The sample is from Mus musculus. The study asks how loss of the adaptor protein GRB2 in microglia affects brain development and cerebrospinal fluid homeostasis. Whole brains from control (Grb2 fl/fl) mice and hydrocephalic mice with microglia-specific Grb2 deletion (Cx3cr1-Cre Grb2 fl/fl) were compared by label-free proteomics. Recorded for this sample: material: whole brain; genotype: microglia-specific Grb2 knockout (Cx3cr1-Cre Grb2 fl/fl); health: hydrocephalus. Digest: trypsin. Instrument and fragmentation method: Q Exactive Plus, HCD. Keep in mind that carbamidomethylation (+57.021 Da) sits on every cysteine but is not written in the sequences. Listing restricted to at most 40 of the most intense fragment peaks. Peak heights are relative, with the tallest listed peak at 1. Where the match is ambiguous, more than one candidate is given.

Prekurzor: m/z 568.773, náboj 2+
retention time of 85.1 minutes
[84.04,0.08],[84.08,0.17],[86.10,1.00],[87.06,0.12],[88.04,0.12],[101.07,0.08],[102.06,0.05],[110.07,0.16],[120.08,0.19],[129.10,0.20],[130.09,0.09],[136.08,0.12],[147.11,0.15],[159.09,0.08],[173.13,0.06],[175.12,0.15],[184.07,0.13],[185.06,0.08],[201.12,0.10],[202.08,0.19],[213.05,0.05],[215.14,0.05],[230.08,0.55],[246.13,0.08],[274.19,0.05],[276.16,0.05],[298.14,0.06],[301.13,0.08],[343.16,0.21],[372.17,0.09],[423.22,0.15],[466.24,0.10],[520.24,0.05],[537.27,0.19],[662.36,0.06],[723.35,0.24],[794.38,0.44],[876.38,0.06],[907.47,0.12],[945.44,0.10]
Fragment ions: 86.10 (imm. L/I), 230.08 (b(2)), 794.38 (y(6)), 723.35 (y(5)), 343.16 (b(3)), 129.10 (y(1)-H2O), 202.08 (a(2)), 537.27 (y(4)), 120.08 (imm. F), 84.08 (imm. K-NH3), 147.11 (y(1)), 423.22 (y(3)), 907.47 (y(7)), 87.06 (a(1)), 88.04 (imm. D), 372.17 (internal AWN), 130.09 (y(1)-NH3), 84.04 (imm. E-H2O), 159.09 (imm. W), 301.13 (internal WN), 213.05 (b(2)-NH3), 102.06 (imm. E), 276.16 (y(2)), 520.24 (y(4)-NH3)
Assignment: NDIAWNFEK
Confidence in the match: 99%
Mods: none | Molecular formula: C52H73N13O16 | Calculated monoisotopic mass: 1135.5298 Da | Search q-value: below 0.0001 | From protein: Glutathione peroxidase 1 (Gpx1, P11352) | Residues: 156-164 | Order not fixed by the main ion series: N1-D2